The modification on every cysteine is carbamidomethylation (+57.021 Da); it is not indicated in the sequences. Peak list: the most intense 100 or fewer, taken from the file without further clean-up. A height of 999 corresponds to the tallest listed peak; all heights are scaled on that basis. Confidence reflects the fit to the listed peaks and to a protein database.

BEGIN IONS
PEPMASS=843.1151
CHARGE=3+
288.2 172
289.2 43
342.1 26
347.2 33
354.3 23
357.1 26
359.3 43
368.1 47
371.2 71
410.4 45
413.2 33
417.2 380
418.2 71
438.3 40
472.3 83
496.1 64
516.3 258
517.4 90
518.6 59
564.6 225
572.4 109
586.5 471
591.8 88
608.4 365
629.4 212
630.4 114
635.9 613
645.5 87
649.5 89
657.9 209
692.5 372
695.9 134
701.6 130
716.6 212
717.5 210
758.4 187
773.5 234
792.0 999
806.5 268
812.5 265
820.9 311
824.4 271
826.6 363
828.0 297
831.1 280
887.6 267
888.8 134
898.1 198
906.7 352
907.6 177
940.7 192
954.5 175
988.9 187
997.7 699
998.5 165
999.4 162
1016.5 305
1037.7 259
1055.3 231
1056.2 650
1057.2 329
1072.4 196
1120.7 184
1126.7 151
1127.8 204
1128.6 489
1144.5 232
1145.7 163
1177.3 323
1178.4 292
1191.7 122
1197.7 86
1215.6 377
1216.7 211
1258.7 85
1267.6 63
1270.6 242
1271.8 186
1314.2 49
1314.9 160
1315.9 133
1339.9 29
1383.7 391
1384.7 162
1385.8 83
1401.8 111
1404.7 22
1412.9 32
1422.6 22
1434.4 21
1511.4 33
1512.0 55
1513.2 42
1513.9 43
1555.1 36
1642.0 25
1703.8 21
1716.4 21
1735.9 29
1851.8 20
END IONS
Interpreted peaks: 997.7: b18-H2O²⁺; 1056.2: b19²⁺; 635.9: b11²⁺; 586.5: b10²⁺; 1383.7: b12; 417.2: y3; 692.5: b12²⁺; 906.7: b16²⁺; 1177.3: b21²⁺; 820.9: b14²⁺; 1016.5: y9; 887.6: y8; 516.3: y4; 1270.6: b11; 773.5: y7; 1144.5: y10; 629.4: y5 or y11²⁺; 716.6: y6; 1072.4: b9; 1271.8: b11 13C; 1120.7: b20²⁺; 288.2: y2; 1145.7: y10 13C; 1384.7: b12 13C; 517.4: y4 13C; 418.2: y3 13C
Candidates:
  (+43.01)-SVYAHFPINVVIQENGSLVEIR (85%)
  other (15%)
Formula: C114H179N31O34
Share of listed intensity explained: 42%
Measured neutral mass: 2526.323 Da
Residues the ladder does not order: S1-N9, S17-L18

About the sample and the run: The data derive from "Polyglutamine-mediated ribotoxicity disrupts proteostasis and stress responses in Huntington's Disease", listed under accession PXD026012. The study covers Homo sapiens and Mus musculus. The sample: method: CID, ion trap MS/MS peak list (MaxQuant). The proteins underwent trypsin digestion. The fragment scans are low resolution (about ±0.5 m/z).